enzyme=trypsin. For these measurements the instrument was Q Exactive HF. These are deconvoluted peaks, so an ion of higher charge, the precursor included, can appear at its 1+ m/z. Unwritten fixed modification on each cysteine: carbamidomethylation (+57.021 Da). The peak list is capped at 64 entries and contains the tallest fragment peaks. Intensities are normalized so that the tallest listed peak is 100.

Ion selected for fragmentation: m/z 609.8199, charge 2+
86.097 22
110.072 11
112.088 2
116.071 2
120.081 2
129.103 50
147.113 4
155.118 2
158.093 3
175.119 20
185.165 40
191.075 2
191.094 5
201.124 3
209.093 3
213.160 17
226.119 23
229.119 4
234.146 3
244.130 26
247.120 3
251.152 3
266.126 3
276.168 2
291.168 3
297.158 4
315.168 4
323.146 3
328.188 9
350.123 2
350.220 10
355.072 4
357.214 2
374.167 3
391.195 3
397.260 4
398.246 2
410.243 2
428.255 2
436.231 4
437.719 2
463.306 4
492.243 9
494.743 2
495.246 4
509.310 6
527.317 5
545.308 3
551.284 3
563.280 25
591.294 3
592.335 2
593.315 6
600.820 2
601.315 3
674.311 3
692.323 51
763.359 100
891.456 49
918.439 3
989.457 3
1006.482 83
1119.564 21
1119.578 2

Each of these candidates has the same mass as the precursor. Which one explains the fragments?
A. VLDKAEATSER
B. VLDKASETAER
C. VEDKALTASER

Answer: A (VLDKAEATSER).

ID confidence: high, 99%
Peaks accounted for:
mz,ion
86.097,imm L/I
112.088,imm R-NH3
158.093,y1-NH3
175.119,y1
185.165,a2
201.124,LD-CO internal
213.160,b2
229.119,LD internal
244.130,DK internal
315.168,DKA internal
328.188,b3
357.214,LDK internal
374.167,y3-NH3
391.195,y3
428.255,LDKA internal
437.719,y8-NH3^2
492.243,y4
494.743,y9-H2O^2
509.310,b5-H2O
527.317,b5
551.284,y10-H2O^2
563.280,y5
600.820,precursor-H2O^2
674.311,y6-H2O
692.323,y6
763.359,y7
891.456,y8
989.457,y9-NH3
1006.482,y9
1119.564,y10